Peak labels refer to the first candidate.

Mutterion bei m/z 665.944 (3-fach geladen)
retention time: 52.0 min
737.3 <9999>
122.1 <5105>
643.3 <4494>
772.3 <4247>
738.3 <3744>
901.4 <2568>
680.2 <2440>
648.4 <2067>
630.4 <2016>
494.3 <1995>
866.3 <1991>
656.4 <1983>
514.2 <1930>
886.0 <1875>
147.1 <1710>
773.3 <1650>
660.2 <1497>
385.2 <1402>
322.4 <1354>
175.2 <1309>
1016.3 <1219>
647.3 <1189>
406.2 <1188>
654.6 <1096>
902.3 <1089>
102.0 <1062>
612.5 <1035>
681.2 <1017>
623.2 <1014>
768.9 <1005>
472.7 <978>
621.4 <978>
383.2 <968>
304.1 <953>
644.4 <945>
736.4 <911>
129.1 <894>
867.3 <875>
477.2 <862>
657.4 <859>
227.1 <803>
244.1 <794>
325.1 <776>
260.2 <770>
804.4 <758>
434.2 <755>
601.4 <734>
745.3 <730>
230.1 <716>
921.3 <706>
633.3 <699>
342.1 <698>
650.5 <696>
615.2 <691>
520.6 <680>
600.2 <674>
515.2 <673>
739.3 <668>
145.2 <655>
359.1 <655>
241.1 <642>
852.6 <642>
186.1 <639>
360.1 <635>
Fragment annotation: 129.1: a1, 175.2: y1, 304.1: y2, 322.4: b5 2+, 385.2: b3, 477.2: y3-NH3, 494.3: y3, 514.2: b4, 515.2: b4 13C, 621.4: b10-H2O 2+, 623.2: y4, 630.4: b10 2+, 643.3: b5, 644.4: b5 13C, 660.2: parent-H2O 3+, 680.2: y5, 681.2: y5 13C, 737.3: y6, 738.3: y6 13C, 772.3: b6, 773.3: b6 13C, 866.3: y7, 867.3: y7 13C, 901.4: b7, 902.3: b7 13C, 1016.3: b8
Top hit: RLDEEEEDNEGGEW[Trp->Kynurenin]ER, probability 90%
Molecular formula: C79H118N24O37
Intensity explained: 58%
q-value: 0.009
Protein match: Eukaryotic translation initiation factor 3 subunit C (Eif3c, Q8R1B4)
Protein's organism: Mus musculus

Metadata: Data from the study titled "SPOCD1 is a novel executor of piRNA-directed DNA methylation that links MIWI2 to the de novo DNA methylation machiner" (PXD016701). The sample was obtained from Mus musculus. The study asks how the piRNA-guided protein MIWI2 directs de novo DNA methylation of young transposable elements in male foetal germ cells. Anti-HA affinity purifications from foetal testes of mice carrying HA-tagged SPOCD1 were compared with the same purification from wild-type testes to find SPOCD1-associated proteins, with lysates treated with benzonase. Protein digestion was performed with trypsin. How were the spectra acquired? On Orbitrap Fusion Lumos, using HCD. The fragment scans are low resolution (about ±0.5 m/z).